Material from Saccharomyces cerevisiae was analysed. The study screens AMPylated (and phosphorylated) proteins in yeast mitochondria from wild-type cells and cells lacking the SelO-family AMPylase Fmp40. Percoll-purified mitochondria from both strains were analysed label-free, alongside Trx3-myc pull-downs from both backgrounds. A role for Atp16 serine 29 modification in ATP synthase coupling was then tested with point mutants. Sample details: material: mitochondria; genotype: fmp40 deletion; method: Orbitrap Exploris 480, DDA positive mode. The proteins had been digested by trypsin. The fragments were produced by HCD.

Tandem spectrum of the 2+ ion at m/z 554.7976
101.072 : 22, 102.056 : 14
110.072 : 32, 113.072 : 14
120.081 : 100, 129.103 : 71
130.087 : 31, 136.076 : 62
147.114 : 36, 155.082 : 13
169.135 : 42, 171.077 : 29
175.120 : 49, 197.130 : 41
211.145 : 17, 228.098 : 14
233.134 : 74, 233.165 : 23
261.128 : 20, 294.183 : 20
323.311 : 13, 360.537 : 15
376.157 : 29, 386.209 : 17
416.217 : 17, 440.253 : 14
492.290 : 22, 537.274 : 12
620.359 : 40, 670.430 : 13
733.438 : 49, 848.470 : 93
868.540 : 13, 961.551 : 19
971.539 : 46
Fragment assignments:
- 175.120: y1+ +R
- 492.290: y4+ +AFV
- 620.359: y5+ +Q
- 733.438: y6+ +L
- 848.470: y7+ +D
- 961.551: y8+ +L
- 261.128: b2+ +M[Oxidation]L
- 376.157: b3+ +D
- 416.217: y7-NH3++
- 197.130: b2-CH4SO+
- 233.134: a2+
- 101.072: imm(Q)
- 120.081: imm(F)
Best match: M[Oxidation]LDLQAFVR
Conf.: 0.99
Modified residues: oxidation on M1 | Mass error: +5.4 ppm | Share of listed intensity explained: 51% | Bonds covered: 6 of 8 | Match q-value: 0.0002 | Protein: Mitochondrial escape protein 2 (YME2, P32843) | Taxon: Saccharomyces cerevisiae | Neutral mass: 1107.581 Da